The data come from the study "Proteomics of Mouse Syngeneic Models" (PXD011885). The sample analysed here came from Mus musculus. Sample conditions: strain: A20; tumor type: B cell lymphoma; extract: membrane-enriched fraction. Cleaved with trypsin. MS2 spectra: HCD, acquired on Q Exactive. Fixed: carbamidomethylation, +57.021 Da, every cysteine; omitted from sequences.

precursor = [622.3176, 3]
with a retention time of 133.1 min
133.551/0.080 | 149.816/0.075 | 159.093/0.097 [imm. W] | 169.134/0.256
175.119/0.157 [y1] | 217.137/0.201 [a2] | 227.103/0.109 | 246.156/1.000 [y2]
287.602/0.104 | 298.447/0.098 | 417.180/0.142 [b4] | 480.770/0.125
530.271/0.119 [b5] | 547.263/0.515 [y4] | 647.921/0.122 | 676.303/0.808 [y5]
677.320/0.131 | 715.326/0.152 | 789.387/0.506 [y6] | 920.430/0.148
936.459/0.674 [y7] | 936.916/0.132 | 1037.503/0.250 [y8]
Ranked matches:
* LMGDLGQLTFLEWDAR, probability 99%
Modifications: none
Precursor mass error: +6.5 ppm
Backbone bonds with an ion: 9 of 15
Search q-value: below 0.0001
From protein: NADH dehydrogenase [ubiquinone] 1 alpha subcomplex subunit 9, mitochondrial (Ndufa9, Q9DC69)
Species: Mus musculus
Precursor neutral mass: 1863.931 Da
Residues whose order the peaks leave open: L1-D4, G6-L8, W13-D14